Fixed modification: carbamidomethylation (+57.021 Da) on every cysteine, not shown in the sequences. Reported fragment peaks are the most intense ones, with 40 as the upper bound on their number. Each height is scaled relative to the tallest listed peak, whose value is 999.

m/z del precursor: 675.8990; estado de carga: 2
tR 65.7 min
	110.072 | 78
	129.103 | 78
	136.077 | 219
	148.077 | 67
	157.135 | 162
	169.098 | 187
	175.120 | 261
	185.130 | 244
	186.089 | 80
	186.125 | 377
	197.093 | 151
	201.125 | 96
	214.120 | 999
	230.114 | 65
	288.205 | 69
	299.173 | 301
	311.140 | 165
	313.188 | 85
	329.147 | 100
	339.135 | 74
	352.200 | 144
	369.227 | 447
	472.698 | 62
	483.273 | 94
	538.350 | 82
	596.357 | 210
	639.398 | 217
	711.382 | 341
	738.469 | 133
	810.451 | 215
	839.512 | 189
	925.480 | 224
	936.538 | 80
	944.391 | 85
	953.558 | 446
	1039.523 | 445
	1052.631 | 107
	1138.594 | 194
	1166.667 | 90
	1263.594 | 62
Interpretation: LANVNTVTHIIR
How sure: confident
Not ruled out: n/a
Theoretical neutral mass: 1349.7779 Da | Error: +4.1 ppm | Cleavages seen: 9 of 11 | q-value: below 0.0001 | Protein: Ion-transporting P-type ATPase (SPF1, Q59Q34) | Protein positions: 976-987
Fragment assignments:
  110.072 immonium H
  157.135 a2
  175.120 y1
  185.130 b2
  288.205 y2
  299.173 b3
  352.200 int. THI
  538.350 y4
  639.398 y5
  738.469 y6
  839.512 y7
  936.538 y8-NH3
  953.558 y8
  1052.631 y9
  1166.667 y10
Further peaks fit a co-eluting peptide: VNVNDVDLNPPR, 2+, precursor 676.36. Ions: b2 214.120, b3 313.188, y3 369.227, y4 483.273, y5 596.357, y6 711.382, y7 810.451, y8 925.480, y9 1039.523, y10 1138.594

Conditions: The sample derives from Candida albicans. Experimental condition: material: isolated mitochondria; extract: FASP trypsin digest. Cleavage enzyme: trypsin. Measured on LTQ Orbitrap Elite (HCD).